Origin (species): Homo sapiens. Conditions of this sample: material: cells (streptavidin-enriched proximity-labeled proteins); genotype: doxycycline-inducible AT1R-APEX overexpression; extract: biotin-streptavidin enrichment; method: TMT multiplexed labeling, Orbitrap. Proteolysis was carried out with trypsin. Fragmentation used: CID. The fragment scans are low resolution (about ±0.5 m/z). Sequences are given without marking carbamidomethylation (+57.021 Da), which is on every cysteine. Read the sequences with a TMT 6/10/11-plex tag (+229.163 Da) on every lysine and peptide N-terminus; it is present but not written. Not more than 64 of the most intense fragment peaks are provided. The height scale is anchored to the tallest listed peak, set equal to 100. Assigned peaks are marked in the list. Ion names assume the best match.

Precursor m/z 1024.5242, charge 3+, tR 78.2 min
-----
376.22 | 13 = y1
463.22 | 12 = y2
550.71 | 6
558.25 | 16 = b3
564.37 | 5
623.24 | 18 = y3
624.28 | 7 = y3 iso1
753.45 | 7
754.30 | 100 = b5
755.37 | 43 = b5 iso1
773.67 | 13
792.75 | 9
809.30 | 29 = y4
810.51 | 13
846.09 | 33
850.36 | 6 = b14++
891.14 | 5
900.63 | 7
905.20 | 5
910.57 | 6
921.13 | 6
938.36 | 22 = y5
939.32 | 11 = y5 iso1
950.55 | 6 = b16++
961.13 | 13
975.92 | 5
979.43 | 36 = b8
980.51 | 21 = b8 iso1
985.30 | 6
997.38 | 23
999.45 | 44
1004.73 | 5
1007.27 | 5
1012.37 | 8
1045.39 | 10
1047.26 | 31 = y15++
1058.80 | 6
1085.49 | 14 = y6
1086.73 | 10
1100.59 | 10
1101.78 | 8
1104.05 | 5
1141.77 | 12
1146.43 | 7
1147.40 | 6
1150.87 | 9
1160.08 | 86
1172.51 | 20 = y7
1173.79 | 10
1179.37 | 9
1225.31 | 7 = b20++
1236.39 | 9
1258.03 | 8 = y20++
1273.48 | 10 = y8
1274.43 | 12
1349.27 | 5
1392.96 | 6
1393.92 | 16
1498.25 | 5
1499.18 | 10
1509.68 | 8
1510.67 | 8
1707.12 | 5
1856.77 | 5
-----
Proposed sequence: NLTPVPGAPSQTCFVTSFEWCSK 90%
Mods: only the fixed ones
Theoretical neutral mass: 3070.5298 Da
Error: +6.8 ppm
Bond coverage: 12 of 22
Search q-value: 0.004
Protein's organism: Homo sapiens
Precursor neutral mass: 3070.551 Da
Order taken from the database: N1-T3, P4-V5, P6-A8, P9-F14